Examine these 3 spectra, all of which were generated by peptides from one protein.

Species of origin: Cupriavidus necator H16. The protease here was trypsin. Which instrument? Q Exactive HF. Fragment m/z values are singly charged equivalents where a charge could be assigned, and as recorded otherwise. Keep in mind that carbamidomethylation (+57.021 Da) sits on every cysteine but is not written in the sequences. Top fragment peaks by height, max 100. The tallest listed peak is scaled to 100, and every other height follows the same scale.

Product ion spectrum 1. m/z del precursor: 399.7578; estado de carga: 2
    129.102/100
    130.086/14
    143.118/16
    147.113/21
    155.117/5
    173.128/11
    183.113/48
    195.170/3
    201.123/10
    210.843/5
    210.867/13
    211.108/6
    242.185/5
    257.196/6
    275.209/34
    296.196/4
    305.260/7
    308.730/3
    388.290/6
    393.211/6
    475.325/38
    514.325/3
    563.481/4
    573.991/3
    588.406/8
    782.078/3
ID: [Gln->pyro-Glu]-QVISIKK - 99%
Assignments: 129.102 y1-H2O, 130.086 y1-NH3, 147.113 y1, 173.128 IS-CO internal, 183.113 a2, 201.123 IS internal, 211.108 b2, 242.185 IK internal, 257.196 y2-H2O, 275.209 y2, 296.196 a3, 388.290 y3, 393.211 b4-H2O, 475.325 y4, 588.406 y5

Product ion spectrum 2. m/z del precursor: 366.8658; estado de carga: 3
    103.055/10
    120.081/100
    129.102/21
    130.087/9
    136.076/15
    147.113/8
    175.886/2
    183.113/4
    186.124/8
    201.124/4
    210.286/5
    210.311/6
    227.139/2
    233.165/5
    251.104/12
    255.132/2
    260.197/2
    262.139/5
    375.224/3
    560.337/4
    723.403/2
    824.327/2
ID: FLDYGKIDK - 99%
Assignments: 120.081 Imm-F, 129.102 y1-H2O, 130.087 y1-NH3, 136.076 Imm-Y, 147.113 y1, 186.124 GK internal, 233.165 a2, 262.139 y2, 375.224 y3, 560.337 y5, 723.403 y6

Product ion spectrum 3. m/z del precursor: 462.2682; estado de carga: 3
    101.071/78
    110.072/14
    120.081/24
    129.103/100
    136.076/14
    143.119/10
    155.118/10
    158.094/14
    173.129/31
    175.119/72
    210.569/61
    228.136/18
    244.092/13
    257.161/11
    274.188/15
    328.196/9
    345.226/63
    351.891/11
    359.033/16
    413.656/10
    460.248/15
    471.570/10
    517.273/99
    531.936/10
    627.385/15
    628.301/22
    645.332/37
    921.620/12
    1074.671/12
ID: IKVQASIQGDAVR - 95%
Assignments: 101.071 Imm-Q, 158.094 y1-NH3, 175.119 y1, 228.136 VQ internal, 244.092 GDA internal, 257.161 y2-NH3, 274.188 y2, 328.196 y3-NH3, 345.226 y3, 460.248 y4, 517.273 y5, 627.385 b6, 628.301 y6-NH3, 645.332 y6

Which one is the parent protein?
Nucleotide-binding protein H16_A3060 (H16_A3060, Q0K786).

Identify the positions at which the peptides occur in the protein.
FLDYGKIDK (76-84), QVISIKK (92-98), IKVQASIQGDAVR (117-129).

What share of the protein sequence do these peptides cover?
Residues covered: 29; residues in the protein: 161; coverage: 18%.